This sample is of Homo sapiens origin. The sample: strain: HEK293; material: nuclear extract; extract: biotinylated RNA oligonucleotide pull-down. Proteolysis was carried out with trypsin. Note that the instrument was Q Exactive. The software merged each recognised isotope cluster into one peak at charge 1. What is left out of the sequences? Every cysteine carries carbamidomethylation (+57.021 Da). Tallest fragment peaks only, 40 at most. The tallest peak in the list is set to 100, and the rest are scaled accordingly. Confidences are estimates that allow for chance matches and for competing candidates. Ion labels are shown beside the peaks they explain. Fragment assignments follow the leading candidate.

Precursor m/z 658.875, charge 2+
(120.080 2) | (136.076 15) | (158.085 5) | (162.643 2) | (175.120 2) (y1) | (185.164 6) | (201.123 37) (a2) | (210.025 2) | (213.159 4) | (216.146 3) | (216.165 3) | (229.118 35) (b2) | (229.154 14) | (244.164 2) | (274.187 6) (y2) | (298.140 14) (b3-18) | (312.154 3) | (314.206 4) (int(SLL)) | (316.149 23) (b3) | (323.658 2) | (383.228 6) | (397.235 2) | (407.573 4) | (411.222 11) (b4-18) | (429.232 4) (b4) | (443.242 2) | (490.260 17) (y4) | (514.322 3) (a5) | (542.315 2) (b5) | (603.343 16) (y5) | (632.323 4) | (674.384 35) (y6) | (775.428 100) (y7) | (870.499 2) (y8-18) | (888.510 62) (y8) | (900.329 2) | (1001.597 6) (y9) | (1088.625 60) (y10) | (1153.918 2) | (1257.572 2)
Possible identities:
1) VESLLTAISEVR (very high)
PTMs: none
Calculated monoisotopic mass: 1315.7347 Da
Explained intensity: 83%
Backbone bonds with an ion: 9 of 11
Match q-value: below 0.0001
Protein: RPA-related protein RADX (RADX, Q6NSI4)
Location: 525-536
Taxon: Homo sapiens